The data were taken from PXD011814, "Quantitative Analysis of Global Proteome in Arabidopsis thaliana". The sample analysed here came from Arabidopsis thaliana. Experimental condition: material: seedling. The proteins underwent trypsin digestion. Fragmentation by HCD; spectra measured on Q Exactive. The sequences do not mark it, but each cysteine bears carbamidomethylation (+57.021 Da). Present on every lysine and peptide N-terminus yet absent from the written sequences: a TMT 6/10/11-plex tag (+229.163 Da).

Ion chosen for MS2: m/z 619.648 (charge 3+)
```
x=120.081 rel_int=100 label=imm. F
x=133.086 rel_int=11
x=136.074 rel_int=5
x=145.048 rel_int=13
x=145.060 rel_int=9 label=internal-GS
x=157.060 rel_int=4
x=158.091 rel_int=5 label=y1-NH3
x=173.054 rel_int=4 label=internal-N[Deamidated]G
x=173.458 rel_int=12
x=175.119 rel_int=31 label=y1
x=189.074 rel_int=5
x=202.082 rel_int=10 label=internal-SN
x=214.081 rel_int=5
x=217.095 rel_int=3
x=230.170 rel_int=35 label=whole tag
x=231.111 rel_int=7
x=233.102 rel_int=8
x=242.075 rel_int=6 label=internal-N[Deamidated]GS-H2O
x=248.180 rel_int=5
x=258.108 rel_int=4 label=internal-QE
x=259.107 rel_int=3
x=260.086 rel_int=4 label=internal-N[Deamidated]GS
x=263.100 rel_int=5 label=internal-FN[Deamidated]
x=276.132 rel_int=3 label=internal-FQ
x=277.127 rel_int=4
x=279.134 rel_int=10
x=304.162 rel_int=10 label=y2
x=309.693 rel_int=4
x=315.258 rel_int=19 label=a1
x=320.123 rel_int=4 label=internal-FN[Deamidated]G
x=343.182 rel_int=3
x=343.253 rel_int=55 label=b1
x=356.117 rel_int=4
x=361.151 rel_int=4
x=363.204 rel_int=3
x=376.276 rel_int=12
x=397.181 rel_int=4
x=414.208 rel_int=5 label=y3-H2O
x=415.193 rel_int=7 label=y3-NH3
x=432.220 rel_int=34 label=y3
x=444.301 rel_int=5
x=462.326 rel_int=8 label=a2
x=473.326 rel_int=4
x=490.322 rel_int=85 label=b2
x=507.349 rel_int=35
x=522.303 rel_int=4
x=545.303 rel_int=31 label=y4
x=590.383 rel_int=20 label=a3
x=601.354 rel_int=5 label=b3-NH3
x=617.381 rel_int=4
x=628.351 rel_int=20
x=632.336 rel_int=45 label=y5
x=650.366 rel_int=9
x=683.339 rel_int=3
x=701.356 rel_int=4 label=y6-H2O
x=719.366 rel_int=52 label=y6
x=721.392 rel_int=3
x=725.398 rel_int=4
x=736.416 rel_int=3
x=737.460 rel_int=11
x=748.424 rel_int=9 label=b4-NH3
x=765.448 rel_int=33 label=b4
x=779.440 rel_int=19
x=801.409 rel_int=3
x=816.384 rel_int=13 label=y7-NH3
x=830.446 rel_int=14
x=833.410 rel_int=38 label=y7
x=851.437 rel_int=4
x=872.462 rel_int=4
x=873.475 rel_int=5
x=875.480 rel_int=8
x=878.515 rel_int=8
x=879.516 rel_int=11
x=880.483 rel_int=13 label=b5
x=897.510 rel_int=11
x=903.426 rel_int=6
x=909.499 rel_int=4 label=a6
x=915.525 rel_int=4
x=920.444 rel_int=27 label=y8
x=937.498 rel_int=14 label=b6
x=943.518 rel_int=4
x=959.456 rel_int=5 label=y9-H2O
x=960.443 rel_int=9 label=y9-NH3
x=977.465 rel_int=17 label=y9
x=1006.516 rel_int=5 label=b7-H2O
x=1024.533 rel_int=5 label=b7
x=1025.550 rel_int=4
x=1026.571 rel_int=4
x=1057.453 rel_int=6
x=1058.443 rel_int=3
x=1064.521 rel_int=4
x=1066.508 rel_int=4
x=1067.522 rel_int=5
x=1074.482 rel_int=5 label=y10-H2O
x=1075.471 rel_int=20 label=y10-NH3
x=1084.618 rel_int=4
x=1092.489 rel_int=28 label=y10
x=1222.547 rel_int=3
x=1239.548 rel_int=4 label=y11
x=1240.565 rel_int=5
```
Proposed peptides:
#1 IFQFN[Deamidated]GSNSSIQER (confidence 0.99)
Molecular formula: C78[13C]4H126N21[15N]O27
Monoisotopic mass: 1855.9267 Da
Cleavages seen: 13 of 13
Neutral mass: 1855.922 Da
Residues whose order the peaks leave open: none